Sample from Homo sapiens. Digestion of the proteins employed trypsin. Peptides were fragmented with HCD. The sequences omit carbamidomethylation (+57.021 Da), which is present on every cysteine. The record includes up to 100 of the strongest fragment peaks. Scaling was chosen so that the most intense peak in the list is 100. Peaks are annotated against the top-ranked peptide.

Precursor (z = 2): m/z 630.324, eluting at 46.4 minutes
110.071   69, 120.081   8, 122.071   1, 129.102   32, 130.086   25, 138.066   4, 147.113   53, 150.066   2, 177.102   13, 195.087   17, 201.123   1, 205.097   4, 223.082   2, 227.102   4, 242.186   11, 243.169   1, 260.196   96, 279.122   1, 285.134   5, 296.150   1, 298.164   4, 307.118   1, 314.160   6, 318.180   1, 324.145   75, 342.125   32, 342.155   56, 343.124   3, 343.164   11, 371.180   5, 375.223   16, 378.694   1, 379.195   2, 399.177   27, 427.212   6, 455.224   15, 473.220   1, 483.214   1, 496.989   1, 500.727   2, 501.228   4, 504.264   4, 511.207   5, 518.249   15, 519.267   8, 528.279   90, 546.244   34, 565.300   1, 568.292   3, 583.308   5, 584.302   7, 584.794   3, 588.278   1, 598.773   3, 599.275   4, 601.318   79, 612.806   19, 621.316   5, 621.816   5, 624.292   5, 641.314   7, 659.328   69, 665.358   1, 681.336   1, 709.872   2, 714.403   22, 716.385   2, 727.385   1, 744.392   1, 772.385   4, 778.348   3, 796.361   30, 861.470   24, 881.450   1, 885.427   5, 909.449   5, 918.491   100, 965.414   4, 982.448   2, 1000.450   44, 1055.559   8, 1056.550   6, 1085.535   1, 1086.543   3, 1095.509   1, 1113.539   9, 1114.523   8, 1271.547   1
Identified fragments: 147.11 [y1], 260.20 [y2], 375.22 [y3], 504.26 [y4], 601.32 [y5], 714.40 [y6], 861.47 [y7], 918.49 [y8], 1055.56 [y9], 528.28 [y9++], 205.10 [b2], 342.16 [b3], 399.18 [b4], 546.24 [b5], 659.33 [b6], 378.69 [b7++], 885.43 [b8], 1000.45 [b9], 500.73 [b9++], 1113.54 [b10], 129.10 [y1-H2O], 130.09 [y1-NH3], 242.19 [y2-H2O], 243.17 [y2-NH3], 583.31 [y5-H2O], 324.15 [b3-H2O], 641.31 [b6-H2O], 982.45 [b9-H2O], 177.10 [a2], 314.16 [a3], 371.18 [a4], 518.25 [a5], 1085.54 [a10], 621.32 [prec-H2O++], 621.82 [prec-NH3++], 195.09 [HG internal], 227.10 [PE internal], 285.13 [FH internal], 318.18 [GFL internal], 110.07 [imm H], 120.08 [imm F]
Plausible peptides:
- GFHGFLPEDIK | 99%
Formula: C60H86N14O16 | From protein: E3 ubiquitin-protein ligase PHF7 (PHF7, Q9BWX1) | Protein positions: 77-87 | Taxon: Homo sapiens | Measured neutral mass: 1258.633 Da